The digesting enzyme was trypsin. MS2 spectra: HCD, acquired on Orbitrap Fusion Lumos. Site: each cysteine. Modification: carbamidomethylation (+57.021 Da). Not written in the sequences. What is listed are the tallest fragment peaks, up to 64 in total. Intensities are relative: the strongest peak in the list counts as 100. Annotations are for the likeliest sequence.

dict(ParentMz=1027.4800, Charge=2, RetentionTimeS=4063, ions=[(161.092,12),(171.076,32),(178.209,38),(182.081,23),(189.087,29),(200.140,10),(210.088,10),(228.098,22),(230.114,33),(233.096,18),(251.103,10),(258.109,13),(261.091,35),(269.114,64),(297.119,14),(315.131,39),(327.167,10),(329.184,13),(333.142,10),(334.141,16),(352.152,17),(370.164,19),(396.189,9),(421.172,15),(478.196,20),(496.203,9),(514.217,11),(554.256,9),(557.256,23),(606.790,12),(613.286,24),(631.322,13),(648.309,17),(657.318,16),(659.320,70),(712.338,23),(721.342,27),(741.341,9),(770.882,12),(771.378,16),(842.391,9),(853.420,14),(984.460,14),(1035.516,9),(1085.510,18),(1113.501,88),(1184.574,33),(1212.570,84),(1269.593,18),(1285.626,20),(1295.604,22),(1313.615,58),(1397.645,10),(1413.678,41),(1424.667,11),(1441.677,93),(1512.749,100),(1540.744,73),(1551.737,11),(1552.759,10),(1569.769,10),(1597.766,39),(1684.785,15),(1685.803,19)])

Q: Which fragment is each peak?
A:
161.092 internal ST-CO
171.076 internal ST-H2O
182.081 y1
189.087 internal ST
230.114 internal TQ
233.096 a2
251.103 y2-H2O
261.091 b2
269.114 y2
329.184 internal VTQ
333.142 internal GSTS
352.152 y3-H2O
370.164 y3
496.203 y5-H2O
514.217 y5
554.256 internal PGGNEV
557.256 b10++
606.790 b11++
613.286 y6
631.322 a5
648.309 b12-H2O++
657.318 b12++
659.320 b5
712.338 b13-H2O++
721.342 b13++
741.341 y7
770.882 b14++
771.378 b14++ iso1
842.391 y8
984.460 b9
1085.510 a10
1113.501 b10
1184.574 a11
1212.570 b11
1285.626 a12
1295.604 b12-H2O
1313.615 b12
1413.678 a13
1441.677 b13
1512.749 a14
1540.744 b14
1551.737 y15
1569.769 a15
1597.766 b15
1684.785 b16

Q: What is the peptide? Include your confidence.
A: MELERPGGNEVTQVGSTSY
Estimated confidence: almost certain, 99%
Could also be: none found

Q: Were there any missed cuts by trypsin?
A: No missed cleavages.

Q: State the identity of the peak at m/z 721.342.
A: The annotation at m/z 721.342 is b13++, which stands for the first 13 residues (MELERPGGNEVTQ), charge 2+.